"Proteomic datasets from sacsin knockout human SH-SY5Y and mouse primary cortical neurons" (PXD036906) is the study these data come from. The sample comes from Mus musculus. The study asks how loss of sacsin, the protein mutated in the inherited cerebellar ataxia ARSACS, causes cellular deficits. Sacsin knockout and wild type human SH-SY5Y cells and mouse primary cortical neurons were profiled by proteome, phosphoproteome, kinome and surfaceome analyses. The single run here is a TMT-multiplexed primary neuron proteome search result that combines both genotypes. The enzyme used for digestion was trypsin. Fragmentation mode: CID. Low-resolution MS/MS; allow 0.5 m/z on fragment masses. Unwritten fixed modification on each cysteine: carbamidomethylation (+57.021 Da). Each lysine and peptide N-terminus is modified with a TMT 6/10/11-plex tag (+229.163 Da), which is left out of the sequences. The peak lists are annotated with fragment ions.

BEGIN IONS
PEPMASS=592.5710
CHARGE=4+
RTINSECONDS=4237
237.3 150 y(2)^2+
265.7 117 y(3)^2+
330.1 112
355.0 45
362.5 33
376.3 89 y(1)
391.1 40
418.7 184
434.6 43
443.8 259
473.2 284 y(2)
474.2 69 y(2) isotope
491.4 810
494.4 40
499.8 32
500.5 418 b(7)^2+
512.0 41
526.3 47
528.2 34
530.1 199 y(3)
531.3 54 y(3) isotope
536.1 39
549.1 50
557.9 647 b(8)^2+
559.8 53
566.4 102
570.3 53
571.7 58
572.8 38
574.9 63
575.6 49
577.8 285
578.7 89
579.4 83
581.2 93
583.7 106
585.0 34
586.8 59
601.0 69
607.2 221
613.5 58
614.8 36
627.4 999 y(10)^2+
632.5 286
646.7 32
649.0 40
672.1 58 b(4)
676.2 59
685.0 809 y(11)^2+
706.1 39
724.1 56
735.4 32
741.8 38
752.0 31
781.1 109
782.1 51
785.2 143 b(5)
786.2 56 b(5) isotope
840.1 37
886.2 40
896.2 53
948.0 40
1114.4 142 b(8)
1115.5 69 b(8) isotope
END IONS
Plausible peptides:
  ELAEITLDPPPNCSAGPK	99%
Mods: only the fixed ones
Molecular formula: C98[13C]8H173N23[15N]2O33S
Calculated monoisotopic mass: 2366.2557 Da
Backbone bonds with an ion: 7 of 17
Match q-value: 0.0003
Measured neutral mass: 2366.255 Da
Order not fixed by the main ion series: E1-E4, T6-L7, P9-A15